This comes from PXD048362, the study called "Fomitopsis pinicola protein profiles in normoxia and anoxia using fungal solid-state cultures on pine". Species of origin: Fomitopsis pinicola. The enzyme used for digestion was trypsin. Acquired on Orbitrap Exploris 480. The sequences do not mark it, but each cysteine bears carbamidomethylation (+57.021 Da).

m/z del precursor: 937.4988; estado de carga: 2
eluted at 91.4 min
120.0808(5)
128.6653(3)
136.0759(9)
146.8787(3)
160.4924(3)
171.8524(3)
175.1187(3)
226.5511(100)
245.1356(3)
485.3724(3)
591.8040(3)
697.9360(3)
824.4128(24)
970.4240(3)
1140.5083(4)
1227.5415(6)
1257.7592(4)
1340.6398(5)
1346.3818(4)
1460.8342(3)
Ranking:
1) IIPPILSGLSDSEDYVR, good, 90%
Modifications: none; Calculated mass: 1872.9833 Da; Share of listed intensity explained: 28%; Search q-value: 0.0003; Precursor neutral mass: 1872.983 Da; Order taken from the database: P3-I5, G8-L9, S10-V16
Annotation: immonium Y (136.0759); y1+ (175.1187); y15++ (824.4128); y8+ (970.4240); y10+ (1140.5083); y11+ (1227.5415); y12+ (1340.6398)